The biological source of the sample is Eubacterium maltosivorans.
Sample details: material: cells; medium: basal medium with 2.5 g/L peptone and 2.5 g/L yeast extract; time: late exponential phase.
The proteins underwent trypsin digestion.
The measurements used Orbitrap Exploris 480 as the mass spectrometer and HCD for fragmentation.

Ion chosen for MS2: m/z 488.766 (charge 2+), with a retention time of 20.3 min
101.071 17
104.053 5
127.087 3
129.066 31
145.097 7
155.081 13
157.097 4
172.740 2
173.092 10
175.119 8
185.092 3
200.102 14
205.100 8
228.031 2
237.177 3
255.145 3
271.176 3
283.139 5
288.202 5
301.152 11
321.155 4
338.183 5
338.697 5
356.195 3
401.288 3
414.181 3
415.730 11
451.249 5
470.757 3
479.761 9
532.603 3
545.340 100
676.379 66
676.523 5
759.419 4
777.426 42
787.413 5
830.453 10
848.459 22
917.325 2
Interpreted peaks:
y1	175.12
y2	288.20
y3	401.29
y5	545.34
y6	676.38
y6^2+	338.70
y7	777.43
y8	848.46
b2	129.07
b3	200.10
b4	301.15
y2-NH3	271.18
y7-H2O	759.42
y8-H2O	830.45
y8-H2O^2+	415.73
y9-H2O^2+	451.25
b4-H2O	283.14
b5-H2O	414.18
a2	101.07
prec-H2O^2+	479.76
int(AT-CO)	145.10
int(AT-H2O)	155.08
int(AT)	173.09
immonium M	104.05
Ranked matches:
#1 GAATMGSLLR (99%)
Formula: C40H73N13O13S; Calculated monoisotopic mass: 975.5172 Da; Share of listed intensity explained: 88%; Cleavages seen: 7 of 9; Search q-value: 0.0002; Precursor neutral mass: 975.517 Da